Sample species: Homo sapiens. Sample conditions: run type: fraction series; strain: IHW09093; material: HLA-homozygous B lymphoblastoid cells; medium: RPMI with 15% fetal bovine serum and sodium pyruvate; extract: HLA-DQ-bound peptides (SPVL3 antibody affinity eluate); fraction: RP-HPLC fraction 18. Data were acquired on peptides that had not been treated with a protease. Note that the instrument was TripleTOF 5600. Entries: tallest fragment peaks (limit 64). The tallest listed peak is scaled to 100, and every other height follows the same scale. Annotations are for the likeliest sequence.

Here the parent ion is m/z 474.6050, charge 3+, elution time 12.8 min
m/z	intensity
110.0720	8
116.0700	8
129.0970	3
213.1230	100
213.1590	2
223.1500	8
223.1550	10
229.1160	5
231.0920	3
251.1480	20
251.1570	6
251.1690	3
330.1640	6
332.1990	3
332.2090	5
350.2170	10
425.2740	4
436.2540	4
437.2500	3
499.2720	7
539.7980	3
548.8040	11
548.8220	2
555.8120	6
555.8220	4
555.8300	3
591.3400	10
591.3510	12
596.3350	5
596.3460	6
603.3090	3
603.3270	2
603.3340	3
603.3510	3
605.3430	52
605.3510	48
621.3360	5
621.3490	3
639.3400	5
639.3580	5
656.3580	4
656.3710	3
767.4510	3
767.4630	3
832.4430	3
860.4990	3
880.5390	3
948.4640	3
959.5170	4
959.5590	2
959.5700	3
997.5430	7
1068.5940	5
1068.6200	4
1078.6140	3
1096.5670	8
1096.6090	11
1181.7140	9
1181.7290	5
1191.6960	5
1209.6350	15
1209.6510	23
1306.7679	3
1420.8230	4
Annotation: 213.1230 is y2, 605.3430 is b11(2+), 1209.6510 is b11, 251.1480 is b2, 1096.6090 is b10, 548.8040 is b10(2+), 350.2170 is b3, 223.1550 is a2, 116.0700 is y1, 110.0720 is H immonium, 499.2720 is b9(2+), 997.5430 is b9, 330.1640 is TEV internal, 1068.5940 is a10, 621.3360 is b6-H2O, 639.3400 is b6, 332.2090 is b3-H2O, 1191.6960 is b11-H2O, 596.3350 is b11-H2O(2+), 229.1160 is EV internal, 425.2740 is y4, 1306.7679 is b12, 767.4510 is b7, 1078.6140 is b10-H2O, 539.7980 is b10-H2O(2+), 437.2500 is b4, 213.1590 is LV internal
Candidate sequences:
  HLVSTTKTEVIPP | 99%
Mods: none
Molecular formula: C64H108N16O20
Cleavages seen: 9 of 12
Measured neutral mass: 1420.793 Da